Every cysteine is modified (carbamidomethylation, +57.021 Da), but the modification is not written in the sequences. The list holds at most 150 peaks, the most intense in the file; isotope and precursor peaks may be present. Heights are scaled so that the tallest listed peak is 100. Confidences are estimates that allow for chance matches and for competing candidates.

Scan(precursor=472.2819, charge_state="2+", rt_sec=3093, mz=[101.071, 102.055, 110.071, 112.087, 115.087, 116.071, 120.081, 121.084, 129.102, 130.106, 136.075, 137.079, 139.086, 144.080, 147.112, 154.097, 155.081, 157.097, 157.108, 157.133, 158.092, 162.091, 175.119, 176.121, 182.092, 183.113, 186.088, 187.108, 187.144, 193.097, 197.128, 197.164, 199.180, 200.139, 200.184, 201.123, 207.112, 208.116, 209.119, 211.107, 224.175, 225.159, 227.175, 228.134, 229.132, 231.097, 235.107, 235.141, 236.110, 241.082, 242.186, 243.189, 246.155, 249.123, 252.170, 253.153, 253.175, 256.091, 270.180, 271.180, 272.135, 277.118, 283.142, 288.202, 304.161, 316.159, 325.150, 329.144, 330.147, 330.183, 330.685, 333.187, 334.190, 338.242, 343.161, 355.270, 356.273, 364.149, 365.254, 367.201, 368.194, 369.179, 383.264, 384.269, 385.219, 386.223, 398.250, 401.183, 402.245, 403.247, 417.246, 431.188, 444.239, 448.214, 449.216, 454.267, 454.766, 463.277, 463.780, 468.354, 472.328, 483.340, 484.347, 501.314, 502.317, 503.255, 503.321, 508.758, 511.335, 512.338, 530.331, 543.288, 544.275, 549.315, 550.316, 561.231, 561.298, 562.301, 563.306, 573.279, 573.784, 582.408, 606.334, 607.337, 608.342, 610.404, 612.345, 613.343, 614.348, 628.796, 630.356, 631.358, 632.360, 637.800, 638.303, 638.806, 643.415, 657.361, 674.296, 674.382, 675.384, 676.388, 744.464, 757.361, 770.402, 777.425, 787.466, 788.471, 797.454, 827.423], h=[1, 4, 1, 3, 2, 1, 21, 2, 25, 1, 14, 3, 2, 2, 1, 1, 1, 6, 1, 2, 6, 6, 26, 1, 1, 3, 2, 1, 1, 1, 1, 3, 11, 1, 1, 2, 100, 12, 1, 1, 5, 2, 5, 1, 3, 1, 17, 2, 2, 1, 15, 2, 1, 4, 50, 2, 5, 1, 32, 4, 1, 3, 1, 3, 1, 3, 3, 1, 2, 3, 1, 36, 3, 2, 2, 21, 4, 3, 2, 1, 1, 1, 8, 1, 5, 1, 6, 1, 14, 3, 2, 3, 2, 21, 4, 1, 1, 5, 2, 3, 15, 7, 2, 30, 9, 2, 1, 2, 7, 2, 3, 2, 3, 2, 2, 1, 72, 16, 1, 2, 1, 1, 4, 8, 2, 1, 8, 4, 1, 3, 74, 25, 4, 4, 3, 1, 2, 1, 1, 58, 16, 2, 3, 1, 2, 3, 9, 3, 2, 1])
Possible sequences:
  [Formyl]-KLILDSAR (prob. 85%)
Modifications: formylation on the N-terminus
Precursor mass error: -0.6 ppm
Explained intensity: 47%
Bond coverage: 7 of 7
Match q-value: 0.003
Source protein: Transketolase (TKT, P29401)
Fragment annotation:
m/z 175.119: y1
m/z 246.155: y2
m/z 333.187: y3
m/z 448.214: y4
m/z 561.298: y5
m/z 674.382: y6
m/z 787.466: y7
m/z 157.097: b1
m/z 270.180: b2
m/z 383.264: b3
m/z 157.108: y1-H2O
m/z 158.092: y1-NH3
m/z 316.159: y3-NH3
m/z 431.188: y4-NH3
m/z 543.288: y5-H2O
m/z 544.275: y5-NH3
m/z 657.361: y6-NH3
m/z 252.170: b2-H2O
m/z 253.153: b2-NH3
m/z 365.254: b3-H2O
m/z 129.102: a1
m/z 242.186: a2
m/z 355.270: a3
m/z 463.277: p-H2O++
m/z 199.180: internal LI-CO
m/z 227.175: internal LI
m/z 112.087: imm. R-NH3
m/z 130.106: a1 13C
m/z 176.121: y1 13C
m/z 200.184: internal LI-CO 13C
m/z 243.189: a2 13C
m/z 253.175: b2-H2O 13C
m/z 334.190: y3 13C
m/z 356.273: a3 13C
m/z 384.269: b3 13C
m/z 449.216: y4 13C
m/z 463.780: p-H2O++ 13C
m/z 562.301: y5 13C
m/z 563.306: y5 13C2
m/z 675.384: y6 13C
m/z 676.388: y6 13C2
m/z 788.471: y7 13C

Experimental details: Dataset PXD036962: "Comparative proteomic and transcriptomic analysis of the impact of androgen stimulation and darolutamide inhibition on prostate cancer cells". Organism of origin: Homo sapiens. Sample conditions: strain: VCaP; material: prostate cancer cell line. Digestion was done with trypsin. Note that the data were acquired on Q Exactive Plus with HCD fragmentation.